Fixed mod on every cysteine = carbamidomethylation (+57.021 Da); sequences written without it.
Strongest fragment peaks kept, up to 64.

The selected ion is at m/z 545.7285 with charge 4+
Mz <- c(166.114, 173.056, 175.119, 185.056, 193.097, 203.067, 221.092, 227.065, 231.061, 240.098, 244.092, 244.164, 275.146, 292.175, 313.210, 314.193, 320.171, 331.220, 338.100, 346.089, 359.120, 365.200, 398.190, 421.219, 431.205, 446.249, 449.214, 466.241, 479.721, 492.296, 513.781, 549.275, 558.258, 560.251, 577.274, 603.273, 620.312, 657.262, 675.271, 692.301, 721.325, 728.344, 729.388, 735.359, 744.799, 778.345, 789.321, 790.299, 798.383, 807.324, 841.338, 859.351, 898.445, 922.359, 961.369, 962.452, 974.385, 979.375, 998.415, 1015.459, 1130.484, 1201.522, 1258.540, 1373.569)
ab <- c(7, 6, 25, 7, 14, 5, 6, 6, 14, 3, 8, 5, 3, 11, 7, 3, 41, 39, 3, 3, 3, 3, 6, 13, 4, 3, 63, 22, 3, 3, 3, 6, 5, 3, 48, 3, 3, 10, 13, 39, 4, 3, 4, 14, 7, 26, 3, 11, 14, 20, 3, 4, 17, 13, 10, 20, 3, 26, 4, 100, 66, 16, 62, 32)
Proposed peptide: RYEQDDN(+0.98)GADGYGYEDRR
P(correct): 0.99
Mods: deamidation on N7; Molecular formula: C89H126N28O37; Calculated monoisotopic mass: 2178.8839 Da; Error: +0.5 ppm; Matched intensity: 83%; Bonds covered: 15 of 17; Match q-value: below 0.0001; Organism: Sordaria macrospora; Neutral mass: 2178.885 Da; Order taken from the database: G13-E15
Explained peaks:
* 1015.459 = y8+
* 1130.484 = y9+
* 449.214 = b3+
* 1258.540 = y11+
* 577.274 = b4+
* 320.171 = b2+
* 331.220 = y2+
* 692.301 = b5+
* 1373.569 = y12+
* 778.345 = y6-NH3+
* 979.375 = b8+
* 175.119 = y1+
* 807.324 = b6+
* 1201.522 = y10+
* 231.061 = internal-DD
* 193.097 = internal-GY-CO
* 421.219 = a3+
* 922.359 = b7+
* 675.271 = y17+++
* 292.175 = a2+
* 790.299 = b6-NH3+
* 961.369 = b8-H2O+
* 244.092 = internal-QD
* 166.114 = y2++
* 313.210 = y2-H2O+
* 744.799 = y13++
* 549.275 = a4+
* 221.092 = internal-GY
* 398.190 = y6++
* 173.056 = internal-N(+0.98)G
* 203.067 = internal-DD-CO
* 558.258 = y4-NH3+
* 431.205 = b3-H2O+
* 721.325 = y5-NH3+
* 314.193 = y2-NH3+
* 560.251 = b4-NH3+
* 346.089 = internal-DDN(+0.98)
* 446.249 = y3+
* 359.120 = internal-QDD
* 479.721 = y7++
* 789.321 = b6-H2O+

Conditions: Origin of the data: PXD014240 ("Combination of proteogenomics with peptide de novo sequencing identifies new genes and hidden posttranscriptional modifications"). Biological source: Sordaria macrospora. Sample conditions: strain: R19027 (wild type); genotype: wild type; genome: PRJNA391581; material: mycelium; time: 7 days; medium: BMM liquid medium; method: trypsin digestion, pH 8. Proteins were proteolysed with trypsin.